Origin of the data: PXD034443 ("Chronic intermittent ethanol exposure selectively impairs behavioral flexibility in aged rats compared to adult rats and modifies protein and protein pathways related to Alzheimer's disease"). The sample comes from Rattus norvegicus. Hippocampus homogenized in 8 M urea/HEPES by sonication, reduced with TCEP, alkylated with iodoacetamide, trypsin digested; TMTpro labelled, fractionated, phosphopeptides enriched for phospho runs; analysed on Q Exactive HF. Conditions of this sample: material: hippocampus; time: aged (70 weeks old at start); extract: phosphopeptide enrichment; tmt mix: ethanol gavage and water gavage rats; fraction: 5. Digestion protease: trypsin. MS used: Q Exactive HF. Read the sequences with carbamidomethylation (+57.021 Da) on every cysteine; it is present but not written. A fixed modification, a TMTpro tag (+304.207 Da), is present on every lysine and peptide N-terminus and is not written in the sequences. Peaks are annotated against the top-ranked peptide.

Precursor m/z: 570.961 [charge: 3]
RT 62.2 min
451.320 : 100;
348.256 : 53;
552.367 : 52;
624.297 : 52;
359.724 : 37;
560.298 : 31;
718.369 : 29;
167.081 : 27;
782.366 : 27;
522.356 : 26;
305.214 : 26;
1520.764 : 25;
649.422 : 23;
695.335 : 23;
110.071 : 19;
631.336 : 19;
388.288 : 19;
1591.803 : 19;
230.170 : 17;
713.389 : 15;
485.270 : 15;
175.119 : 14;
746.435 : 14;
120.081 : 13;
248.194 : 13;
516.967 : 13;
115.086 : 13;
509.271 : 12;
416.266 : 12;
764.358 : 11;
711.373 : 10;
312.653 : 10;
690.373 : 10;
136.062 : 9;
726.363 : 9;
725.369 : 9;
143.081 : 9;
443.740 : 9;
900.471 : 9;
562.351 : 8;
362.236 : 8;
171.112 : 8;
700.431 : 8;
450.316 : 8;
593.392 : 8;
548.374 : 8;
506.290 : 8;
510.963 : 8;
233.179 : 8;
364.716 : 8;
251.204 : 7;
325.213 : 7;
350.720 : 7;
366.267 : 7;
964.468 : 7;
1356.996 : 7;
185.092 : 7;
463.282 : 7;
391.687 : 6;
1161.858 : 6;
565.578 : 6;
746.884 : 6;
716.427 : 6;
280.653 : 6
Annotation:
mz,ion
451.320,y1
552.367,y2
649.422,y3
325.213,y3²⁺
362.236,b1
509.271,b2
624.297,b3
695.335,b4
782.366,b5
359.724,y4-H3PO4²⁺
416.266,y5-H3PO4²⁺
560.298,b3-CH4SO
631.336,b4-CH4SO
718.369,b5-CH4SO
764.358,b5-H2O
964.468,b7-H3PO4
305.214,tag ion
Proposed peptide: GM(ox)DASLS(ph)PTK [99%]
PTMs: oxidation on M2 and phosphorylation on S7; Elemental formula: C57[13C]14H122N13[15N]4O26PS; Theoretical neutral mass: 1709.8556 Da; Bonds covered: 8 of 9; Protein: Microtubule-actin cross-linking factor 1 (Macf1, D3ZHV2); Position in protein: 2423-2432; Species: Rattus norvegicus; Stretches of unproven order: L6-S7